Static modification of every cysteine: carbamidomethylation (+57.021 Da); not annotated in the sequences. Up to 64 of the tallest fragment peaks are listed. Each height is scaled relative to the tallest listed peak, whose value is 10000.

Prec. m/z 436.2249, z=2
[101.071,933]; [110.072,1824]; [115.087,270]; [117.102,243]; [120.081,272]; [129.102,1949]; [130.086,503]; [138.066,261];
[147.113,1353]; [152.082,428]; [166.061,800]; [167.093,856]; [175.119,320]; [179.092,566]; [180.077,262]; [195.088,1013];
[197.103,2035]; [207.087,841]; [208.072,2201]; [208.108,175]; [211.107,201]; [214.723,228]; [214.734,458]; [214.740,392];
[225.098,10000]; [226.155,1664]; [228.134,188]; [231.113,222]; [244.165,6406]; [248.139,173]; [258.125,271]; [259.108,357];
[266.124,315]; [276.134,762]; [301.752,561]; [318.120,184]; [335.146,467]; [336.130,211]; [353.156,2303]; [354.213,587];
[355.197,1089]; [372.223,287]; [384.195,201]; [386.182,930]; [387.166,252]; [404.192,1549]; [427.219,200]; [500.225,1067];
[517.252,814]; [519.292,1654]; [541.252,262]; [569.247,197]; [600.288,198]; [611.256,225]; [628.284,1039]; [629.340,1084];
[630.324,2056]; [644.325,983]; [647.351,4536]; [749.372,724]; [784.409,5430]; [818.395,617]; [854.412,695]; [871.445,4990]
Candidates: {"SHQFQPK": "99%"}
Calculated mass: 870.4348 Da; Explained intensity: 77%; Bonds covered: 6 of 6; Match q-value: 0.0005; Source protein: F-actin-capping protein subunit alpha-1 (CAPZA1, P52907); Protein positions: 160-166; Observed mass: 870.435 Da; Residues whose order the peaks leave open: none
Fragment annotation:
225.098: b2
244.165: y2
784.409: y6
871.445: precursor
647.351: y5
353.156: b3
630.324: y5-NH3
197.103: a2
129.102: y1-H2O
110.072: imm. H
226.155: y2-H2O
519.292: y4
404.192: int QFQ
147.113: y1
355.197: y3-NH3
500.225: b4
628.284: b5
101.071: imm. Q
207.087: b2-H2O
276.134: int QF
354.213: y3-H2O
130.086: y1-NH3
335.146: b3-H2O
266.124: int HQ
372.223: y3
120.081: imm. F
541.252: int HQFQ
611.256: b5-NH3
336.130: b3-NH3
384.195: y6-NH3++
427.219: precursor-H2O++
600.288: a5
248.139: int QF-CO

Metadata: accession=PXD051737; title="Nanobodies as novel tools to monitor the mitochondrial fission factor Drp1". Species sampled: Homo sapiens. Recorded for this sample: strain: U2OS; material: cell lysate pull-down (bound fraction); extract: nanotrap immunoprecipitation. Digested with trypsin. Tandem mass spectra were obtained on Q Exactive HF. These are deconvoluted peaks, so an ion of higher charge, the precursor included, can appear at its 1+ m/z.